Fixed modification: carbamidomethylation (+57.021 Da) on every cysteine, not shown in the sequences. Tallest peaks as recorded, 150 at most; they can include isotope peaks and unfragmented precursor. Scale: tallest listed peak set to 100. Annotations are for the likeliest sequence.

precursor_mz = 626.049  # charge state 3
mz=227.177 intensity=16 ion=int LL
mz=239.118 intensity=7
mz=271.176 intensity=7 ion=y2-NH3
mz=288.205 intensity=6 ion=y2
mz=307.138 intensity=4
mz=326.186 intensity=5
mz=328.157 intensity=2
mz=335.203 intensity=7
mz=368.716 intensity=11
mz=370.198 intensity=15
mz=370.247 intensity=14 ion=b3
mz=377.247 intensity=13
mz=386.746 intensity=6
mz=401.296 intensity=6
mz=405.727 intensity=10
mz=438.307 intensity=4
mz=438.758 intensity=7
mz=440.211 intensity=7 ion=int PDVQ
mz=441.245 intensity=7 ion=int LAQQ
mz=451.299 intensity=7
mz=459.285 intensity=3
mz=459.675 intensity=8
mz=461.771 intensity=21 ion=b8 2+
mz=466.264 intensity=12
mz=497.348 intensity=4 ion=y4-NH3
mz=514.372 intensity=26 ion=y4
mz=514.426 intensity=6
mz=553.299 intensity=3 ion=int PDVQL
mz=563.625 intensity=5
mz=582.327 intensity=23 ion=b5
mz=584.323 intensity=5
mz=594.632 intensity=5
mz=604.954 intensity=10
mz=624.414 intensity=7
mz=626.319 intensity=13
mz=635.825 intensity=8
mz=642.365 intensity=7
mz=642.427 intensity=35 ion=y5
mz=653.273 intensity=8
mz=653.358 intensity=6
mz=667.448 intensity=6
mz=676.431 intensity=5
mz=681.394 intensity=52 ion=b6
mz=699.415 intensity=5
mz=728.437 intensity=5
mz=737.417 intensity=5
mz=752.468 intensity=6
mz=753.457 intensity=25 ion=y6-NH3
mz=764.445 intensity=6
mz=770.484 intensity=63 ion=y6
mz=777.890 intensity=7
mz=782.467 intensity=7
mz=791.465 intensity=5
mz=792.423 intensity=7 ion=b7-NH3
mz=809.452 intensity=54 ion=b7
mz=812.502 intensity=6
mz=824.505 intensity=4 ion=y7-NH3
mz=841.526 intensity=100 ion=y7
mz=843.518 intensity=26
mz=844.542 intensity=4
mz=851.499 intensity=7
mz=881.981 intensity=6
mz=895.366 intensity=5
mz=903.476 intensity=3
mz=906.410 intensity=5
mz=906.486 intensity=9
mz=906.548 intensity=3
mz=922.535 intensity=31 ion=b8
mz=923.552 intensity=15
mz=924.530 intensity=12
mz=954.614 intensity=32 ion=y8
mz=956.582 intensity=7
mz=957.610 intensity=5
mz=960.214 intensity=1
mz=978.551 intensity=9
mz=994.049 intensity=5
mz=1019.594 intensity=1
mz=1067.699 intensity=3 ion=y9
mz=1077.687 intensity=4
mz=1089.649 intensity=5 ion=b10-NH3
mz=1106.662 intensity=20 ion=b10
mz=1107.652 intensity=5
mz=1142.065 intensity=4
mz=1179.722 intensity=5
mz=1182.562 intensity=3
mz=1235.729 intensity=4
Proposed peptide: KQLPDVQLLAQQLLLR [99%]
Chemical formula: C85H150N24O23 | Theoretical neutral mass: 1875.1306 Da | Matched intensity: 57% | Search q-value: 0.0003 | Order not shown by the fragments: K1-L3, P4-D5, L15-R16

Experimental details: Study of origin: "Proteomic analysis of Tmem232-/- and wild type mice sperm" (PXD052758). Species sampled: Mus musculus. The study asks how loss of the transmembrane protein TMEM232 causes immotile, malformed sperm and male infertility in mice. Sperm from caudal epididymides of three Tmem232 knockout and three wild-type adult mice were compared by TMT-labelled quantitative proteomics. Sample conditions: material: sperm from caudal epididymis; time: 8 weeks old; multiplexed genotypes: Tmem232 knockout and wild type. Proteolytic enzyme: trypsin. The data come from timsTOF Pro. Fragment peaks have been charge-reduced to 1+ wherever their charge could be determined.